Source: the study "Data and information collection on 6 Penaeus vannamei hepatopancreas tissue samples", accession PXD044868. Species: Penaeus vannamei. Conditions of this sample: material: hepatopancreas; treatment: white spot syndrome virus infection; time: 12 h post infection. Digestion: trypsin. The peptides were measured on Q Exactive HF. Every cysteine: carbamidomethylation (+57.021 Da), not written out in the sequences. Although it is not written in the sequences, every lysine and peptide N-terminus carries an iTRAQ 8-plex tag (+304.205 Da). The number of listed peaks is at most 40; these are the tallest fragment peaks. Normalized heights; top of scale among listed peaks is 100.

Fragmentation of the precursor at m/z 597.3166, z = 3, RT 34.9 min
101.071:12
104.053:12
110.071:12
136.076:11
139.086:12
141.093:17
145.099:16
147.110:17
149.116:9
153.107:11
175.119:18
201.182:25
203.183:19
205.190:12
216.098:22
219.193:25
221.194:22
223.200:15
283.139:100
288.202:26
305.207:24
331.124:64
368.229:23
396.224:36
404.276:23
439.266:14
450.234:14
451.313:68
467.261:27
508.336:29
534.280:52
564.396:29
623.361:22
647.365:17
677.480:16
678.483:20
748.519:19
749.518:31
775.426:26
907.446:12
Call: NDIQMNFN[+0.9840]GK
Reliability: 95%
Not ruled out: none close
Modified residues: deamidation on N8
Chemical formula: C63[13C]14H124N20[15N]2O24S
Theoretical neutral mass: 1788.9290 Da
Error: -0.6 ppm
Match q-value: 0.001
Stretches of unproven order: N1-D2, M5-F7
Peak annotations:
ion	m/z
imm(Q)	101.07
imm(M)	104.05
y_1	451.31
y_2	508.34
b_2	534.28
y_3	623.36
b_3	647.37
b_4	775.43